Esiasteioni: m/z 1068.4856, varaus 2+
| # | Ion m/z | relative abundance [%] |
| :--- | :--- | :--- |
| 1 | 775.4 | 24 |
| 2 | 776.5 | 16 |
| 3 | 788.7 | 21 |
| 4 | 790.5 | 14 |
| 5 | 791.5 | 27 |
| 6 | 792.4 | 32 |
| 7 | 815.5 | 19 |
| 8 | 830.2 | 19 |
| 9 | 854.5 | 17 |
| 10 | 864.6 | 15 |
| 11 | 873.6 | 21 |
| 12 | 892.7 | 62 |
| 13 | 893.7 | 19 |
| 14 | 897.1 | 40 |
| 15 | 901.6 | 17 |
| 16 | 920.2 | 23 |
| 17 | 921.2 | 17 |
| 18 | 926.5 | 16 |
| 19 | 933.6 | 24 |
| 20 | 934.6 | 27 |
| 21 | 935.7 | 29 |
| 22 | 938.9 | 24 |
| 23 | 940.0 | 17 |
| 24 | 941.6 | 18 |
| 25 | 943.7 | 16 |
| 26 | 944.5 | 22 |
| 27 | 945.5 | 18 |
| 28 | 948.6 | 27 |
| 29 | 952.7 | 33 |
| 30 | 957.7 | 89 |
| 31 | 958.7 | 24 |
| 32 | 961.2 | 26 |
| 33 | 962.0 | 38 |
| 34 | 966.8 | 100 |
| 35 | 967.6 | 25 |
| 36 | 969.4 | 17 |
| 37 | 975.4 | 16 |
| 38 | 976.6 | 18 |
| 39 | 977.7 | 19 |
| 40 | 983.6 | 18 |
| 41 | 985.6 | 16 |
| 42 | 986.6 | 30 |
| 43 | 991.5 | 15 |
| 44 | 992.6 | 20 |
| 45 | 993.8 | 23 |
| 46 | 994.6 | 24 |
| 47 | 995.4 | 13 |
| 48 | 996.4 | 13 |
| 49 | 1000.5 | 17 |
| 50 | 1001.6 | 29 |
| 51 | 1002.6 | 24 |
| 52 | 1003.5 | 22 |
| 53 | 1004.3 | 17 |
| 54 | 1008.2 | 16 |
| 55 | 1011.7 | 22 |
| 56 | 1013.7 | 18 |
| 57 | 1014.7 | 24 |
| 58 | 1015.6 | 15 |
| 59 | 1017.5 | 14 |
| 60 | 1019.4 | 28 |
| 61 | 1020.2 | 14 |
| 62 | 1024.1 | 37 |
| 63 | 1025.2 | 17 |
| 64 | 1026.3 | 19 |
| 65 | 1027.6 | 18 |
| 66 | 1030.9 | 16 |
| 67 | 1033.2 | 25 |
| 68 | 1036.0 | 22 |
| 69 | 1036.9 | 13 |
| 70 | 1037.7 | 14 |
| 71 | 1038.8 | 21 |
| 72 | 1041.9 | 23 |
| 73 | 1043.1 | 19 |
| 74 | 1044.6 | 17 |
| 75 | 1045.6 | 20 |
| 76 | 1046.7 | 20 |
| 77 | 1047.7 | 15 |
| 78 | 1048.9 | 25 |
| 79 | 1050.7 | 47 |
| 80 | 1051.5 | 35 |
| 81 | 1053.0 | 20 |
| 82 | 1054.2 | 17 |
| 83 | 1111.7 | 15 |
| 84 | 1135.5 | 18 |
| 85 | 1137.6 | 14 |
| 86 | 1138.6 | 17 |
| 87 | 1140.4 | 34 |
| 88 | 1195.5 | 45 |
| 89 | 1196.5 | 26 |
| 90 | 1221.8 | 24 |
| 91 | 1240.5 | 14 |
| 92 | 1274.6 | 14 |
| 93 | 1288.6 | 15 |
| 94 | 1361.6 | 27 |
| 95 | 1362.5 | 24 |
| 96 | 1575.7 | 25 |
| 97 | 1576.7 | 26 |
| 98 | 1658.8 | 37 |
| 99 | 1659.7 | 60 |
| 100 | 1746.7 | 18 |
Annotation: 775.4 y6; 1001.6 y8; 1138.6 y9; 1195.5 y10; 1575.7 y13; 897.1 y15^2+; 941.6 b8; 1135.5 b10; 1361.6 b12; 1658.8 b15; 966.8 b17^2+; 1196.5 y10 iso1; 1362.5 b12 iso1; 1576.7 y13 iso1
Best candidate: TLEC[+57.0215]GPPWGHPEPTVSWW 99%
Formula: C100H134N24O27S
Theoretical neutral mass: 2134.9571 Da
Share of listed intensity explained: 19%
Backbone bonds with an ion: 8 of 17
Order taken from the database: T1-E3, C4-G5, P6-W8, P11-E12, P13-V15, S16-W17

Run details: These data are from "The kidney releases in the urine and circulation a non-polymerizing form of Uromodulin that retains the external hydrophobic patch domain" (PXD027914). The origin of the sample is Homo sapiens. Sample conditions: method: Orbitrap Fusion Lumos, chymotrypsin digest, CID. The peptides come from proteins digested with chymotrypsin. The fragments were produced by CID. MS2 resolution: low (0.5 m/z tolerance).